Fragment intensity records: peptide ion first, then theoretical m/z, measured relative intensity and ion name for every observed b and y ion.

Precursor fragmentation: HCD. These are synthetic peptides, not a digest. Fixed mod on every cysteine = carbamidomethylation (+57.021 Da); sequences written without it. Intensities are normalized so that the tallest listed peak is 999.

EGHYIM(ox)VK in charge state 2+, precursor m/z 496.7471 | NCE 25
- 147.113 | 120 <y1>
- 246.181 | 80 <y2>
- 324.130 | 270 <b3>
- 374.160 | 30 <b6^2>
- 393.217 | 110 <y3>
- 403.715 | 999 <y6^2>
- 432.226 | 270 <y7^2>
- 487.194 | 80 <b4>
- 506.301 | 230 <y4>
- 600.278 | 40 <b5>
- 669.364 | 470 <y5>
- 747.313 | 70 <b6>
- 806.423 | 40 <y6>
- 846.381 | 70 <b7>

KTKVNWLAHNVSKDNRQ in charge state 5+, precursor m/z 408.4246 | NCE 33
- 147.076 | 140 <y1>
- 230.150 | 263 <b2>
- 303.178 | 105 <y2>
- 330.675 | 158 <y5^2>
- 360.210 | 35 <b9^3>
- 366.520 | 316 <y9^3>
- 374.191 | 544 <y6^2>
- 390.199 | 140 <y10^3>
- 398.224 | 88 <b10^3>
- 417.220 | 999 <y3>
- 423.725 | 210 <y7^2>
- 427.893 | 175 <y11^3>
- 435.763 | 18 <b7^2>
- 457.313 | 35 <b4>
- 471.282 | 18 <b8^2>
- 480.746 | 421 <y8^2>
- 489.920 | 53 <y12^3>
- 527.934 | 53 <y13^3>
- 532.247 | 754 <y4>
- 549.276 | 491 <y9^2>
- 560.957 | 53 <y14^3>
- 584.794 | 561 <y10^2>
- 603.655 | 35 <y15^3>
- 641.337 | 263 <y11^2>
- 660.342 | 193 <y5>
- 734.376 | 140 <y12^2>
- 747.374 | 508 <y6>
- 791.398 | 88 <y13^2>
- 811.444 | 35 <b14^2>
- 846.443 | 105 <y7>
- 960.486 | 140 <y8>

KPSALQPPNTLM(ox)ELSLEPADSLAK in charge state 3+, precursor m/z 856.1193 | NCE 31
- 147.113 | 70 <y1>
- 157.097 | 30 <b3^2>
- 218.150 | 130 <y2>
- 226.155 | 50 <b2>
- 313.187 | 50 <b3>
- 331.234 | 50 <y3>
- 351.195 | 40 <y7^2>
- 384.224 | 20 <b4>
- 418.266 | 210 <y4>
- 517.785 | 90 <b10^2>
- 533.293 | 100 <y5>
- 574.327 | 70 <b11^2>
- 604.330 | 40 <y6>
- 625.367 | 879 <b6>
- 647.845 | 100 <b12^2>
- 701.383 | 999 <y7>
- 712.366 | 120 <b13^2>
- 722.420 | 50 <b7>
- 768.908 | 30 <b14^2>
- 812.424 | 160 <b15^2>
- 830.425 | 350 <y8>
- 933.515 | 110 <b9>
- 943.509 | 280 <y9>
- 971.496 | 130 <y18^2>
- 1017.532 | 40 <b19^2>
- 1030.542 | 589 <y10>
- 1034.563 | 90 <b10>
- 1143.626 | 160 <y11>
- 1147.647 | 160 <b11>
- 1272.668 | 100 <y12>
- 1419.704 | 60 <y13>
- 1423.725 | 40 <b13>

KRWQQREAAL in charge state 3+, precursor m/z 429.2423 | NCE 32
- 132.102 | 815 <y1>
- 203.139 | 161 <y2>
- 236.145 | 23 <b3^2>
- 285.203 | 46 <b2>
- 364.204 | 11 <b5^2>
- 442.254 | 149 <b6^2>
- 506.775 | 620 <b7^2>
- 542.294 | 999 <b8^2>
- 559.320 | 57 <y5>
- 577.812 | 999 <b9^2>
- 579.312 | 161 <y9^2>
- 687.378 | 69 <y6>
- 727.400 | 23 <b5>
- 815.437 | 34 <y7>

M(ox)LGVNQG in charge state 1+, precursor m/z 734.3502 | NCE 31
- 204.098 | 130 <y2>
- 261.127 | 999 <b2>
- 318.141 | 909 <y3>
- 417.209 | 390 <y4>
- 474.231 | 60 <y5>
- 531.260 | 190 <b5>
- 659.318 | 120 <b6>

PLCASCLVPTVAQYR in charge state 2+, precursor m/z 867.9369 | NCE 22
- 211.144 | 20 <b2>
- 338.182 | 20 <y2>
- 371.175 | 100 <b3>
- 442.212 | 100 <b4>
- 466.241 | 30 <y3>
- 529.244 | 60 <b5>
- 537.278 | 90 <y4>
- 689.275 | 50 <b6>
- 762.869 | 90 <y13^2>
- 802.359 | 170 <b7>
- 819.411 | 20 <y14^2>
- 834.447 | 999 <y7>
- 901.427 | 609 <b8>
- 933.515 | 210 <y8>
- 1046.599 | 90 <y9>
- 1198.596 | 50 <b11>
- 1206.630 | 90 <y10>
- 1269.633 | 20 <b12>
- 1293.662 | 120 <y11>
- 1364.699 | 80 <y12>
- 1524.730 | 50 <y13>

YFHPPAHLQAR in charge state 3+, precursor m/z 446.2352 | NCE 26
- 175.119 | 30 <y1>
- 246.156 | 10 <y2>
- 311.139 | 20 <b2>
- 312.682 | 50 <y5^2>
- 374.215 | 50 <y3>
- 396.727 | 140 <y7^2>
- 425.703 | 30 <b7^2>
- 445.254 | 999 <y8^2>
- 448.198 | 150 <b3>
- 487.299 | 100 <y4>
- 513.783 | 120 <y9^2>
- 587.317 | 30 <y10^2>
- 624.358 | 30 <y5>
- 695.395 | 30 <y6>
- 713.341 | 20 <b6>
- 792.448 | 100 <y7>
- 889.500 | 50 <y8>

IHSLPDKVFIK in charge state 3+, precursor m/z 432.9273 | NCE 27
- 147.113 | 375 <y1>
- 251.150 | 731 <b2>
- 253.670 | 36 <y4^2>
- 260.197 | 161 <y2>
- 317.718 | 161 <y5^2>
- 338.182 | 250 <b3>
- 396.224 | 36 <b7^2>
- 407.265 | 357 <y3>
- 423.758 | 999 <y7^2>
- 445.758 | 89 <b8^2>
- 451.266 | 214 <b4>
- 480.300 | 71 <y8^2>
- 506.334 | 410 <y4>
- 519.293 | 178 <b9^2>
- 523.816 | 446 <y9^2>
- 575.835 | 36 <b10^2>
- 592.345 | 785 <y10^2>
- 634.429 | 125 <y5>
- 663.346 | 125 <b6>
- 749.456 | 107 <y6>
- 791.441 | 54 <b7>
- 846.508 | 446 <y7>
- 890.509 | 18 <b8>
- 959.592 | 36 <y8>
- 1037.578 | 54 <b9>
- 1046.625 | 54 <y9>